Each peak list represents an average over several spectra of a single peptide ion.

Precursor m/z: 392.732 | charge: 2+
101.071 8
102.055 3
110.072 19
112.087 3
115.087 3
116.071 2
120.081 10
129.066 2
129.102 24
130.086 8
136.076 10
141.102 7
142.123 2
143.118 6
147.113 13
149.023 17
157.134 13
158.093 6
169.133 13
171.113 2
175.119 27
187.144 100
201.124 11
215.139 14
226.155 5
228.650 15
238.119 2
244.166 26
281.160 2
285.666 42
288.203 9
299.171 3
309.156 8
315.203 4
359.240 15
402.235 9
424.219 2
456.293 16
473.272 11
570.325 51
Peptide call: TLPASAPK - confident
PTMs: none | Elemental formula: C35H61N9O11 | Calculated monoisotopic mass: 783.4491 Da | Bond coverage: 6 of 7 | From protein: Dimethyl sulfoxide reductase DmsA (dmsA, P18775) | Species: Escherichia coli | Order not fixed by the main ion series: T1-L2
Identified fragments:
101.071 8 unassigned
102.055 3 unassigned
110.072 19 unassigned
112.087 3 unassigned
115.087 3 unassigned
116.071 2 unassigned
120.081 10 unassigned
129.066 2 unassigned
129.102 24 y1-H2O
130.086 8 y1-NH3
136.076 10 unassigned
141.102 7 unassigned
142.123 2 unassigned
143.118 6 unassigned
147.113 13 y1
149.023 17 unassigned
157.134 13 unassigned
158.093 6 unassigned
169.133 13 unassigned
171.113 2 unassigned
175.119 27 unassigned
187.144 100 a2
201.124 11 unassigned
215.139 14 b2
226.155 5 y2-H2O
228.650 15 unassigned
238.119 2 unassigned
244.166 26 y2
281.160 2 unassigned
285.666 42 y6 2+
288.203 9 unassigned
299.171 3 unassigned
309.156 8 unassigned
315.203 4 y3
359.240 15 unassigned
402.235 9 y4
424.219 2 internal-PASAP
456.293 16 unassigned
473.272 11 y5
570.325 51 y6

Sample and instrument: Sample source (organism): Escherichia coli. The data were collected using HCD fragmentation.